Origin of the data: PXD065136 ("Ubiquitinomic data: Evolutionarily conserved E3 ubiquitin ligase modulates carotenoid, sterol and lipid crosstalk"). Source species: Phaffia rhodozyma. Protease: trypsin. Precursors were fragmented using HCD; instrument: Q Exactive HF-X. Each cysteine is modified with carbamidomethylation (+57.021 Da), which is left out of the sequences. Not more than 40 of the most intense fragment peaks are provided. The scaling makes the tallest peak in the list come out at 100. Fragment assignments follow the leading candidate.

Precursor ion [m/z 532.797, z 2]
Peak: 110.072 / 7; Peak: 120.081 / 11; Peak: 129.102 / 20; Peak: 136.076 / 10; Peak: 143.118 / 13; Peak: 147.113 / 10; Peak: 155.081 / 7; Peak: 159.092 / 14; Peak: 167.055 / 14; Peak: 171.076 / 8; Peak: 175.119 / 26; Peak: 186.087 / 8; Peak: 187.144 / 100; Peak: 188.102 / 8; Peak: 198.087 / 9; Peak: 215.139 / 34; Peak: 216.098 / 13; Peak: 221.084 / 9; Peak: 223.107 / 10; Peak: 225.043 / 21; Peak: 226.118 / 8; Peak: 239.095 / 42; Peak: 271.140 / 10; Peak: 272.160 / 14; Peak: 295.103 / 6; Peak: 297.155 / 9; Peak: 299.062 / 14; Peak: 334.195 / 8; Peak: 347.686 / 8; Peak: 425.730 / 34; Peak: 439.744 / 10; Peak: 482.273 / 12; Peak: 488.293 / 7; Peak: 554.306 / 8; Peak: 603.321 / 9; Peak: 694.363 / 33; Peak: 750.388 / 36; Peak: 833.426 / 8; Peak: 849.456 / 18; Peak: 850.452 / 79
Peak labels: 175.119 y1 | 694.363 y5 | 347.686 y5++ | 850.452 y7 | 425.730 y7++ | 482.273 y8++ | 215.139 b2 | 272.160 b3 | 833.426 y7-NH3 | 187.144 a2 | 271.140 int GVN | 136.076 immonium Y
Suggested sequence: TLGVNNYKR
Match confidence: almost certain, 99%
PTMs: none
Elemental formula: C46H77N15O14
Monoisotopic mass: 1063.5774 Da
Bond coverage: 5 of 8
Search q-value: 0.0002
Protein match: Uncharacterized protein (A0A0F7SVB6)
Organism: Phaffia rhodozyma
Precursor neutral mass: 1063.579 Da
Order not shown by the fragments: N5-K8